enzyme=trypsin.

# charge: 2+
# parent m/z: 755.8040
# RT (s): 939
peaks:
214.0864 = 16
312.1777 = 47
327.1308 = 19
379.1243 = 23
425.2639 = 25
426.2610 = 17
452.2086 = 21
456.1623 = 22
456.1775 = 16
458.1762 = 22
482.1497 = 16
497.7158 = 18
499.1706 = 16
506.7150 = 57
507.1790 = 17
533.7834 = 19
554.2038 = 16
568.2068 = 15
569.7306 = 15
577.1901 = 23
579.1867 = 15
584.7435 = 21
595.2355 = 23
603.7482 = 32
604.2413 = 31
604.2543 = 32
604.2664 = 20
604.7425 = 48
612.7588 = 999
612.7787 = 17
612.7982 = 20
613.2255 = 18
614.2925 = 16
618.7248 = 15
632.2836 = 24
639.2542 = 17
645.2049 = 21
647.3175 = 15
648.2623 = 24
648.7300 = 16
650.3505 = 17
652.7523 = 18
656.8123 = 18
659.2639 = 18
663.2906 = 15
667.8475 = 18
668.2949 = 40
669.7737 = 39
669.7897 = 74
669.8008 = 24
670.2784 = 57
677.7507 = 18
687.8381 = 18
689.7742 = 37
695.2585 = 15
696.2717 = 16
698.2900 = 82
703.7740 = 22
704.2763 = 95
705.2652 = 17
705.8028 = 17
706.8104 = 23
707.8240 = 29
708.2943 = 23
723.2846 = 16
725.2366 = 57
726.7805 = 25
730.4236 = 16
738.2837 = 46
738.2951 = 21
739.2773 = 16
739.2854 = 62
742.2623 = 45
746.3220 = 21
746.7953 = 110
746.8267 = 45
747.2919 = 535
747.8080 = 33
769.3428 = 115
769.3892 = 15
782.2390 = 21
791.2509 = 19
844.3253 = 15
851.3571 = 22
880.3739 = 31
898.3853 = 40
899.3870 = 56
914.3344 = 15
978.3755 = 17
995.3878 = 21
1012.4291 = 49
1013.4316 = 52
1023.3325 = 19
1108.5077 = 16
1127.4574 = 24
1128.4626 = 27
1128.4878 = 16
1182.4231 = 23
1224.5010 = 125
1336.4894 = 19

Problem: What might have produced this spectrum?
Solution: {"DGNPDNETY[+79.9663]LHR": "almost certain, 99%"}

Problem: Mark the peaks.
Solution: 312.1777: y(2), 327.1308: internal-NPD, 425.2639: y(3), 456.1775: internal-PDNE, 482.1497: b(5)-NH3, 497.7158: y(7)-H2O++, 506.7150: y(7)++, 603.7482: y(9)-H2O++, 604.2413: y(9)-NH3++, 604.2543: y(9)-H2O++ isotope, 612.7588: y(9)++, 613.2255: b(6), 668.2949: y(4), 669.7737: y(10)++, 670.2784: y(10)++ isotope, 689.7742: y(11)-NH3++, 698.2900: y(11)++, 706.8104: p-H3PO4++, 725.2366: b(7)-NH3, 742.2623: b(7), 746.7953: p-H2O++, 747.2919: p-NH3++, 769.3428: y(5), 880.3739: y(6)-H2O, 898.3853: y(6), 1012.4291: y(7), 1013.4316: y(7) isotope, 1127.4574: y(8), 1128.4626: y(8) isotope, 1224.5010: y(9), 1336.4894: b(11)

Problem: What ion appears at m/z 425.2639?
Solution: m/z 425.2639 represents y(3), namely the last 3 residues (LHR), charge 1+.

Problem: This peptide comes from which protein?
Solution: ATP-dependent RNA helicase DDX19A (DDX19A, Q9NUU7), residues 414 to 425; the same sequence is also encoded elsewhere (other genes: 1).

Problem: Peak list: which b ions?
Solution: b6, b7 and b11.